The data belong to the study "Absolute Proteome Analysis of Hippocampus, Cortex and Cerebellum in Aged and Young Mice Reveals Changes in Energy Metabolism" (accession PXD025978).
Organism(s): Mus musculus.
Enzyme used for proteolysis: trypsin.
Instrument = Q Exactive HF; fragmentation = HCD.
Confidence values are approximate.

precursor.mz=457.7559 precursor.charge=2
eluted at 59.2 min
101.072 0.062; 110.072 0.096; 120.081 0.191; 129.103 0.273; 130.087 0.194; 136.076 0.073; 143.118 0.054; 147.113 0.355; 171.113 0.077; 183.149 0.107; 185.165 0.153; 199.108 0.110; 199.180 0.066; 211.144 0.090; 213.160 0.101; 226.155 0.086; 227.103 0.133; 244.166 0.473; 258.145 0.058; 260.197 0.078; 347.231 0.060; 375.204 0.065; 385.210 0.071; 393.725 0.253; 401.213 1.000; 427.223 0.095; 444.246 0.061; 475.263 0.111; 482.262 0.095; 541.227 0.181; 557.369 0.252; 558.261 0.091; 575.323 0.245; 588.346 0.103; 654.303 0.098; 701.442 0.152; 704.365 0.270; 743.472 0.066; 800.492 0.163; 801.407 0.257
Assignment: LPESLMPK, probability 99%
Theoretical neutral mass: 913.4943 Da
Explained intensity: 55%
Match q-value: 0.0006
Source protein: RalBP1-associated Eps domain-containing protein 1 (Reps1, O54916)
Organism: Mus musculus
Precursor neutral mass: 913.497 Da
Assignments: [(147.113, "y1"), (244.166, "y2"), (375.204, "y3"), (575.323, "y5"), (704.365, "y6"), (401.213, "y7++"), (211.144, "b2"), (427.223, "b4"), (129.103, "y1-H2O"), (130.087, "y1-NH3"), (226.155, "y2-H2O"), (183.149, "a2"), (199.108, "internal PE-CO"), (227.103, "internal PE"), (558.261, "internal PESLM")]